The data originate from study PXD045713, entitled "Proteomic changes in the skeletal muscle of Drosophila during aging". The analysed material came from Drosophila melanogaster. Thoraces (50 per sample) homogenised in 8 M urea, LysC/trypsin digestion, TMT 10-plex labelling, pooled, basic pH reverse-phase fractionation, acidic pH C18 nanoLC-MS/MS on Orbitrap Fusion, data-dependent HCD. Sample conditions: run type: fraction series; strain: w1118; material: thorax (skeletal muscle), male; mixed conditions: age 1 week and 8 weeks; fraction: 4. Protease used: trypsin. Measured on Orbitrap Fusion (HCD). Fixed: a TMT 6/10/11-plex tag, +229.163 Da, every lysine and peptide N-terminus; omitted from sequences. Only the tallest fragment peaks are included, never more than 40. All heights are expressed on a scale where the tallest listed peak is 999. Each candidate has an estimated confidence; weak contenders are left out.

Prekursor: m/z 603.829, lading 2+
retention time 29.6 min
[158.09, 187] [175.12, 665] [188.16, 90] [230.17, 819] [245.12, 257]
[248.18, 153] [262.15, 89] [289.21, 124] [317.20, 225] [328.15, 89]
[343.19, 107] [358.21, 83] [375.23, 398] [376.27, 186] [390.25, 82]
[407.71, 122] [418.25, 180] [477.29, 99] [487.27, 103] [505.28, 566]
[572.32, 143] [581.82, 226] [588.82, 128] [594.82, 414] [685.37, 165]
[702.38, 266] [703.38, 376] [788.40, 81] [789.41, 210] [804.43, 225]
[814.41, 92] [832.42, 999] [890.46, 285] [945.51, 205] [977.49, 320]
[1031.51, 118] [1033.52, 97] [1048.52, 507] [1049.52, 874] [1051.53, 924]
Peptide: STSPTELSR, confident
Formula: C47[13C]4H88N13[15N]O19 | Monoisotopic mass: 1205.6455 Da | Bond coverage: 7 of 8 | Neutral mass: 1205.643 Da | Order not shown by the fragments: P4-T5
Annotation: 832.42 is b6; 230.17 is cleaved tag; 175.12 is y1; 505.28 is b3; 594.82 is prec-H2O++; 375.23 is y3; 703.38 is b5; 890.46 is y8; 702.38 is y6; 245.12 is y2-NH3; 804.43 is a6; 317.20 is b1; 789.41 is y7; 945.51 is b7; 158.09 is y1-NH3; 418.25 is b2; 685.37 is b5-H2O; 289.21 is a1; 487.27 is b3-H2O; 477.29 is a3; 814.41 is b6-H2O; 328.15 is int(PTE); 262.15 is y2; 358.21 is y3-NH3; 390.25 is a2